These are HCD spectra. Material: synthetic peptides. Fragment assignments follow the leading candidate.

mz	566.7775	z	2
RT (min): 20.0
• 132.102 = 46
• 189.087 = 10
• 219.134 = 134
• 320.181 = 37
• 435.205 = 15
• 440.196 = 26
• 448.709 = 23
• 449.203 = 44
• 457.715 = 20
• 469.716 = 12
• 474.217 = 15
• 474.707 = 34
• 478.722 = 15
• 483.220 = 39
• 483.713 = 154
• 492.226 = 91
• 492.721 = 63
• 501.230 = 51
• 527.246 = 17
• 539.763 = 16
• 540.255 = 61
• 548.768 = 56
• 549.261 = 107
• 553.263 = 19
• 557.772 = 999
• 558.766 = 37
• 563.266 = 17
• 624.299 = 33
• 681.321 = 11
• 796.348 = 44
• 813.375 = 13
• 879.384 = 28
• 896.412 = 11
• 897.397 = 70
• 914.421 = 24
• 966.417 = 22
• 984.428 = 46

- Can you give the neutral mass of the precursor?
  1131.540 Da, the result of (m/z minus 1.00728) times 2.

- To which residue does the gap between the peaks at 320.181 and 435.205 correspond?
  Subtraction gives 115.024, which matches the residue mass of aspartate (D) (115.027).

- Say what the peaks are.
  132.102,y1
189.087,internal TS
219.134,y2
320.181,y3
435.205,y4
448.709,b9-H2O^2+
449.203,b9-NH3^2+
457.715,b9^2+
474.217,y5-H2O
492.226,y5
492.721,b10-NH3^2+
501.230,b10^2+
553.263,b5-NH3
557.772,p-H2O^2+
563.266,y6
624.299,b6-NH3
681.321,b7-NH3
796.348,b8-NH3
813.375,b8
896.412,b9-H2O
897.397,b9-NH3
914.421,b9
984.428,b10-NH3

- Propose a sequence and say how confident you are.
  QPKSEAGDTSL, high

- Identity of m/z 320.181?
  m/z 320.181 represents y3, namely the last 3 residues (TSL), charge 1+.

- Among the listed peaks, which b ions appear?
  b8, b9 and b10.

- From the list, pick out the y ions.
  y1, y2, y3, y4, y5 and y6.